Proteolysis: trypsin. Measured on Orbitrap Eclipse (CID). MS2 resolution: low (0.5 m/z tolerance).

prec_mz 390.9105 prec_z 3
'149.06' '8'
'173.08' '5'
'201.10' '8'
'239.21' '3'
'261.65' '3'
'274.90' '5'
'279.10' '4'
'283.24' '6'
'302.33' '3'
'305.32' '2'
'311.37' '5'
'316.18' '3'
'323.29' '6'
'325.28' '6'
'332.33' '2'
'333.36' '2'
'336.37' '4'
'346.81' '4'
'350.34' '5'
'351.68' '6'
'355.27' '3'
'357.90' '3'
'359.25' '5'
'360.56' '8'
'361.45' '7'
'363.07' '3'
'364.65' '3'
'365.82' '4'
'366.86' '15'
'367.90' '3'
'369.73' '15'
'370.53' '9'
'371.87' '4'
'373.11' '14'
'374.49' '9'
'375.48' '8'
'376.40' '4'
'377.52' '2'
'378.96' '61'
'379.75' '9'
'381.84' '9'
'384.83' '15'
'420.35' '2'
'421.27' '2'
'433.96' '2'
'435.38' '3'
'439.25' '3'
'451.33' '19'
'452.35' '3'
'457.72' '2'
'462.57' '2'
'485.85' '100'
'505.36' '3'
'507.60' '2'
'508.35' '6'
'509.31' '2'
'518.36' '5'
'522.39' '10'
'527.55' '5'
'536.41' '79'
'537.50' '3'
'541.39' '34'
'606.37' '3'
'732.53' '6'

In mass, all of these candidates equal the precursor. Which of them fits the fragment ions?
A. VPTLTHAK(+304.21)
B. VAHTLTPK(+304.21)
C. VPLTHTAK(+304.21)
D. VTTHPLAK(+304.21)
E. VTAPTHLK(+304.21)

D, which is VTTHPLAK(+304.21). Matched b and y ions: 6 for A, 8 for B, 7 for C, 13 for D and 6 for E.

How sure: 0.98
Peaks accounted for: {"451.33": "y1", "522.39": "y2", "732.53": "y4", "366.86": "y4^2+", "485.85": "y6^2+", "201.10": "b2", "439.25": "b4", "360.56": "b7^2+", "505.36": "y2-17", "536.41": "y7^2+ or b5", "452.35": "y1 13C"}